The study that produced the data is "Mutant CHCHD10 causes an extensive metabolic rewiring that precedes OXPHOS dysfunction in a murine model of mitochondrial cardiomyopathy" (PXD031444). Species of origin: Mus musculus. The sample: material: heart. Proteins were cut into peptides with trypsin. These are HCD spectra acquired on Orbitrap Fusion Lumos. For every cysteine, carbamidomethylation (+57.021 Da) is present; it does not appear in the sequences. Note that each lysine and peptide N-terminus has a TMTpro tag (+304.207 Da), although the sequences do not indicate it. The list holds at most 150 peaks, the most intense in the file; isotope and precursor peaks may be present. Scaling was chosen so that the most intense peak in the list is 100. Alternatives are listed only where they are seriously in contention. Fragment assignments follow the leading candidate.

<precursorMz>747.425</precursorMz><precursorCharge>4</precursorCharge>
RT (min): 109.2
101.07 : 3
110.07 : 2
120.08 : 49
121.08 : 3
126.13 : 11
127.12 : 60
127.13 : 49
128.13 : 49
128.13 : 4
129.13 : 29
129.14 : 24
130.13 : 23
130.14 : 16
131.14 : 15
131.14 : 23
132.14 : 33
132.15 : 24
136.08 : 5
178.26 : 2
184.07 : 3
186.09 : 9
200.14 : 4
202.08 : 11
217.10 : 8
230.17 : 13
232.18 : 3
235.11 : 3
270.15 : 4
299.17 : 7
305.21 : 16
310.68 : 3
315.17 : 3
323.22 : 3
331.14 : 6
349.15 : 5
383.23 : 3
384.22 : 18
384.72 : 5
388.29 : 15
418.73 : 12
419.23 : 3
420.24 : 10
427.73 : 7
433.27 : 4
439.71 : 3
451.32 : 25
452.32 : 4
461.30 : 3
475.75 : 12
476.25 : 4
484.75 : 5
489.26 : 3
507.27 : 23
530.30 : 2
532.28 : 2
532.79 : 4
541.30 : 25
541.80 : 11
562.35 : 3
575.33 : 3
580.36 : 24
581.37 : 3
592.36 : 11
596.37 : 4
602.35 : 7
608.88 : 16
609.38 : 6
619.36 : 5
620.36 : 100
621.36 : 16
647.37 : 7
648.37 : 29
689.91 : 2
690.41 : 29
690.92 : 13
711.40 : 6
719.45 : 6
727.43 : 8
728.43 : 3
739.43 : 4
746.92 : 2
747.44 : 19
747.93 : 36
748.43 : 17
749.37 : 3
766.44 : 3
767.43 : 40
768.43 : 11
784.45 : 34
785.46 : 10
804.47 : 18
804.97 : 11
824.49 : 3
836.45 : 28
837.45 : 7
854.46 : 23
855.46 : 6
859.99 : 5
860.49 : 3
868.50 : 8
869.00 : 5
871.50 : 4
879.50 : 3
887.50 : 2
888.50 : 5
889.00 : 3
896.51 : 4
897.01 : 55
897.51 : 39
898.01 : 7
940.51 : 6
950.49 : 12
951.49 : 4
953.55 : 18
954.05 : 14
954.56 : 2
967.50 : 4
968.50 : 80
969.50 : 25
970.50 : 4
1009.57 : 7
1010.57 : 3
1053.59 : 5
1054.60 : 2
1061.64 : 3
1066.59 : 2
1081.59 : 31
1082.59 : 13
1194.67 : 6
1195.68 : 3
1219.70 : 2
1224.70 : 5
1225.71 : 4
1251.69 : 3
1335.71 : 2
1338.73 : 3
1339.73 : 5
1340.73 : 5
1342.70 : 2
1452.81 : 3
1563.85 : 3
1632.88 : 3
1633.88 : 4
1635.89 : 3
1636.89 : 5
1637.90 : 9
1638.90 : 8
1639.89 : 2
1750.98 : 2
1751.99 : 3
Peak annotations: 451.32 y1 +K; 580.36 y2 +E; 727.43 y3 +F; 784.45 y4 +G; 608.88 y5++ +K; 690.41 y6++ +Y; 804.47 y8++ +LD; 868.50 y9++ +Q; 897.01 y10++ +G; 953.55 y11++ +I; 420.24 b1 +D; 507.27 b2 +S; 620.36 b3 +I; 767.43 b4 +F; 854.46 b5 +S; 968.50 b6 +N; 1081.59 b7 +L; 1194.67 b8 +I; 1251.69 b9 +G; 562.35 y2-H2O; 766.44 y4-H2O; 384.22 y4-NH3++; 859.99 y9-NH3++; 888.50 y10-NH3++; 489.26 b2-H2O; 602.35 b3-H2O; 836.45 b5-H2O; 950.49 b6-H2O; 592.36 a3; 739.43 a4; 940.51 a6; 1053.59 a7; 184.07 int(SN-H2O); 186.09 int(GQ); 202.08 int(SN); 217.10 int(FS-H2O); 235.11 int(FS); 299.17 int(IGQ); 315.17 int(SNL); 331.14 int(FSN-H2O); 349.15 int(FSN); 596.37 int(YK); 711.40 int(DYK); 824.49 int(LDYK); 101.07 imm. Q; 120.08 imm. F; 136.08 imm. Y; 305.21 whole tag; 126.13 reporter ion; 127.12 reporter ion; 127.13 reporter ion; 128.13 reporter ion; 128.13 reporter ion; 129.13 reporter ion; 129.14 reporter ion; 130.13 reporter ion; 130.14 reporter ion; 131.14 reporter ion; 131.14 reporter ion; 132.14 reporter ion; 132.15 reporter ion; 121.08 imm. F 13C; 384.72 y4-NH3++ 13C; 452.32 y1 13C; 581.37 y2 13C; 609.38 y5++ 13C; 621.36 b3 13C; 690.92 y6++ 13C; 728.43 y3 13C; 768.43 b4 13C; 785.46 y4 13C; 804.97 y8++ 13C; 837.45 b5-H2O 13C; 855.46 b5 13C; 860.49 y9-NH3++ 13C; 869.00 y9++ 13C; 889.00 y10-NH3++ 13C; 897.51 y10++ 13C; 898.01 y10++ 13C2; 951.49 b6-H2O 13C; 954.05 y11++ 13C; 954.56 y11++ 13C2; 969.50 b6 13C; 970.50 b6 13C2; 1054.60 a7 13C; 1082.59 b7 13C; 1195.68 b8 13C
Top hit: DSIFSNLIGQLDYKGFEK
Estimated confidence: 99%
Modifications: only the fixed ones
Share of listed intensity explained: 78%
Backbone bonds with an ion: 16 of 17
Protein: Trifunctional enzyme subunit alpha, mitochondrial (Hadha, Q8BMS1)
Location: 423-440
Protein's organism: Mus musculus
Measured neutral mass: 2985.671 Da
Order taken from the database: L11-D12